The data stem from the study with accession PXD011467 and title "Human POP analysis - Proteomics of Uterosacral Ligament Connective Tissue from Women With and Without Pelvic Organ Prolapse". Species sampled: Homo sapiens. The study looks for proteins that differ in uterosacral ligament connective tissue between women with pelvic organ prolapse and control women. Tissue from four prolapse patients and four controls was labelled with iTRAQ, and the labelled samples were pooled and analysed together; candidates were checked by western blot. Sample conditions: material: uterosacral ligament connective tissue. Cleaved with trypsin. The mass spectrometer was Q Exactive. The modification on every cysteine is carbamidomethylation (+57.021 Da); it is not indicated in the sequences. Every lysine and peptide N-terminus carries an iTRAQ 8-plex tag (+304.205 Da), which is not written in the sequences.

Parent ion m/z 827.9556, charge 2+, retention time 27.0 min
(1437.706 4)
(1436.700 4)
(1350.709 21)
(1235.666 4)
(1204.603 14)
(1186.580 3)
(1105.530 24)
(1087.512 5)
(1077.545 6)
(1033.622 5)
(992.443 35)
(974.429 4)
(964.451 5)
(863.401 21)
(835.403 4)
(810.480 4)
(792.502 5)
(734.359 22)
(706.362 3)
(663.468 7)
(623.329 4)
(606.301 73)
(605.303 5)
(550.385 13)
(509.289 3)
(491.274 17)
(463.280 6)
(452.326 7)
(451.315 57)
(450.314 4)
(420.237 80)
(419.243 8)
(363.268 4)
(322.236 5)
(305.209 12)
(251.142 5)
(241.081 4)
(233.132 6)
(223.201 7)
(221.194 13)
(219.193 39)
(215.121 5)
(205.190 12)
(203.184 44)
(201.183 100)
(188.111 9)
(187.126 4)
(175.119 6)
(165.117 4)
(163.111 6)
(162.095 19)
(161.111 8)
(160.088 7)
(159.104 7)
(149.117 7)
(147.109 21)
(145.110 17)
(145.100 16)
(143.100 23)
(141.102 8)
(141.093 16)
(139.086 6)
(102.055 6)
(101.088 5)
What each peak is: 102.055 imm E; 305.209 whole tag; 420.237 b1; 451.315 y1; 463.280 a2; 491.274 b2; 550.385 y2; 606.301 b3; 663.468 y3; 706.362 a4; 734.359 b4; 792.502 y4; 835.403 a5; 863.401 b5; 964.451 a6; 974.429 b6-H2O; 992.443 b6; 1087.512 b7-H2O; 1105.530 b7; 1186.580 b8-H2O; 1204.603 b8; 1235.666 y8
Leading candidate: N[Deamidated]ADQEELVK - almost certain, 99%
Modified residues: deamidation on N1; Matched intensity: 45%; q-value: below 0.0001; Protein: Collagen alpha-3(VI) chain (COL6A3, P12111); Precursor neutral mass: 1653.897 Da